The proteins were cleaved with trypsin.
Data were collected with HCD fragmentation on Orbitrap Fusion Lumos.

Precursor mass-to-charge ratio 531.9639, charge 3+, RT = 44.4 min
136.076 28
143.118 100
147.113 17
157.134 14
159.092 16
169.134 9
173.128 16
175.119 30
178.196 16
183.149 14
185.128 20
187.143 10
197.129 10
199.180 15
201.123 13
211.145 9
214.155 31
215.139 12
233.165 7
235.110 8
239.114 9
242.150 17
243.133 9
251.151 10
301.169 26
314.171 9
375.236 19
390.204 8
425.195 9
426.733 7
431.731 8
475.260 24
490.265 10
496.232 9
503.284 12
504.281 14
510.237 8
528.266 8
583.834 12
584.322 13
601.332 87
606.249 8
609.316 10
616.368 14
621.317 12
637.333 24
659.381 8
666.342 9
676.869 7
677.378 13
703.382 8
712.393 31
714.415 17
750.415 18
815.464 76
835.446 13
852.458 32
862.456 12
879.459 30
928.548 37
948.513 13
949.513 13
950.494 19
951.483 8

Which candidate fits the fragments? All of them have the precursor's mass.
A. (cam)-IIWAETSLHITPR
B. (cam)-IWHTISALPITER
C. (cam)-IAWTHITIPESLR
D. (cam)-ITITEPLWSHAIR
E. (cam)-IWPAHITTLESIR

Select C ((cam)-IAWTHITIPESLR).

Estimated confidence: 85%
Assigned peaks: 175.12 [y1], 375.24 [y3], 504.28 [y4], 601.33 [y5], 301.17 [y5^2], 714.42 [y6], 815.46 [y7], 928.55 [y8], 583.83 [y10^2], 676.87 [y11^2], 712.39 [y12^2], 475.26 [y12^3], 242.15 [b2], 666.34 [b5], 703.38 [y12-H2O^2], 862.46 [b7-H2O], 431.73 [b7-H2O^2], 143.12 [a1], 214.16 [a2], 173.13 [int. SL-CO], 183.15 [int. IP-CO], 187.14 [int. IT-CO], 197.13 [int. IT-H2O], 201.12 [int. SL], 211.15 [int. IP], 215.14 [int. IT], 239.11 [int. TH], 251.15 [int. HI], 425.20 [int. WTH], 496.23 [int. AWTH], 159.09 [immonium W]